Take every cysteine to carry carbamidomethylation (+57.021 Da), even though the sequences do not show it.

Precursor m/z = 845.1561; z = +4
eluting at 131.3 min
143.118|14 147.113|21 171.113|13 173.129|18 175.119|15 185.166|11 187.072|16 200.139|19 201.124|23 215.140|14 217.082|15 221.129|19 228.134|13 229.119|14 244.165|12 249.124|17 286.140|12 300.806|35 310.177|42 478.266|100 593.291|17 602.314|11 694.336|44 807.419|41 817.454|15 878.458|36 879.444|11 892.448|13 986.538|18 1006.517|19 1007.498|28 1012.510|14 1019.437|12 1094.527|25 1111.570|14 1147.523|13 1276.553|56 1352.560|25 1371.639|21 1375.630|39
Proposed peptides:
1. GYSFGHPSSVAGEVVFNTGLGGYSEALTDPAYK	probable, 90%
Elemental formula: C153H221N37O50 | Explained intensity: 67% | Protein: Carbamoyl-phosphate synthase [ammonia], mitochondrial (Cps1, P07756) | Protein's organism: Rattus norvegicus | Measured neutral mass: 3376.595 Da
Assigned peaks: 143.118: int(VA-CO), 147.113: y1, 171.113: int(VA), 187.072: int(GE), 201.124: int(EV-CO), 215.140: int(LT), 217.082: int(SE), 228.134: int(VAG), 229.119: int(EV), 286.140: int(GEV), 310.177: y2, 478.266: y4, 593.291: y5, 694.336: y6, 807.419: y7, 878.458: y8, 1007.498: y9, 1094.527: y10, 1147.523: b12, 1276.553: b13, 1371.639: y13, 1375.630: b14

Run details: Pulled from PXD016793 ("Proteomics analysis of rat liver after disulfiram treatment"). Species of origin: Rattus norvegicus. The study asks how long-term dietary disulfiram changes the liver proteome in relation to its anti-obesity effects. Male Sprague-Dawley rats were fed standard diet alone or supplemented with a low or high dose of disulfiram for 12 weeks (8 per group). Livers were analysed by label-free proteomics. Recorded for this sample: strain: Sprague-Dawley; material: liver; treatment: none (standard diet alone); dose: 0 mg/kg body weight; medium: standard diet; time: 12 weeks. The proteins were cleaved with trypsin. The mass spectrometer used was Q Exactive, with HCD as the fragmentation method.